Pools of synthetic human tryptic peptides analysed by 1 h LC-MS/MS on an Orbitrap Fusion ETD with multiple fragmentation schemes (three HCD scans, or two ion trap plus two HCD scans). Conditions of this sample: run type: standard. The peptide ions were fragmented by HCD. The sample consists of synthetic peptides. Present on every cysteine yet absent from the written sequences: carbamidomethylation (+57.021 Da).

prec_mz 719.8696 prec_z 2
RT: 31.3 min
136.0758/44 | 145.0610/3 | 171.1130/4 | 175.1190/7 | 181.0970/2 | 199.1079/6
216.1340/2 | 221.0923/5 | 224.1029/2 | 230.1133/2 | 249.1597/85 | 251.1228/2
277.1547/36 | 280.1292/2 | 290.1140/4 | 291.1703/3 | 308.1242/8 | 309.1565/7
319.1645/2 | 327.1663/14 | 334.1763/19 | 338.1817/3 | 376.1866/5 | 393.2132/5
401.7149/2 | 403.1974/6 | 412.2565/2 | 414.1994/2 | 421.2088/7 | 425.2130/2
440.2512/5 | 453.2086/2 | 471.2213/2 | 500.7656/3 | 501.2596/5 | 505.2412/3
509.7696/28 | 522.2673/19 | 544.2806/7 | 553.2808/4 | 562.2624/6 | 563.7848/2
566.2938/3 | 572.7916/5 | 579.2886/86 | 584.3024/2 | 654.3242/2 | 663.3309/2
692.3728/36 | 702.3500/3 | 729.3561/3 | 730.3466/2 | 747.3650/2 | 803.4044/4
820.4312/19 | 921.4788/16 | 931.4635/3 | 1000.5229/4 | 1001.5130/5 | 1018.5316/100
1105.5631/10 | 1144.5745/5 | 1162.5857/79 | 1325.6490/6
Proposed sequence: LYGSPTQIGPSYR
Assignment confidence: high
Could also be: none close
Modified residues: none
Chemical formula: C65H99N17O20
Monoisotopic mass: 1437.7252 Da
Error: -0.4 ppm
Matched intensity: 95%
Bond coverage: 12 of 12
Neutral mass: 1437.725 Da
Order not shown by the fragments: none
Assignments: 136.0758: Y immonium | 145.0610: int GS | 171.1130: int IG | 175.1190: y1 | 181.0970: int PT-H2O | 199.1079: int PT | 221.0923: int YG | 230.1133: int TQ | 249.1597: a2 | 277.1547: b2 | 290.1140: int YGS-H2O | 308.1242: int YGS | 309.1565: int PTQ-H2O | 327.1663: int PTQ | 334.1763: b3 | 338.1817: y2 | 393.2132: a4 | 401.7149: y7-H2O++ | 403.1974: b4-H2O | 414.1994: int SPTQ | 421.2088: b4 | 425.2130: y3 | 440.2512: int PTQI | 500.7656: y9-H2O++ | 501.2596: y9-NH3++ | 505.2412: y4-NH3 | 509.7696: y9++ | 522.2673: y4 | 544.2806: y10-H2O++ | 553.2808: y10++ | 562.2624: y5-NH3 | 572.7916: y11-H2O++ | 579.2886: y5 | 654.3242: y12-H2O++ | 663.3309: y12++ | 692.3728: y6 | 729.3561: b7-H2O | 730.3466: b7-NH3 | 747.3650: b7 | 803.4044: y7-NH3 | 820.4312: y7 | 921.4788: y8 | 1000.5229: y9-H2O | 1001.5130: y9-NH3 | 1018.5316: y9 | 1105.5631: y10 | 1144.5745: y11-H2O | 1162.5857: y11 | 1325.6490: y12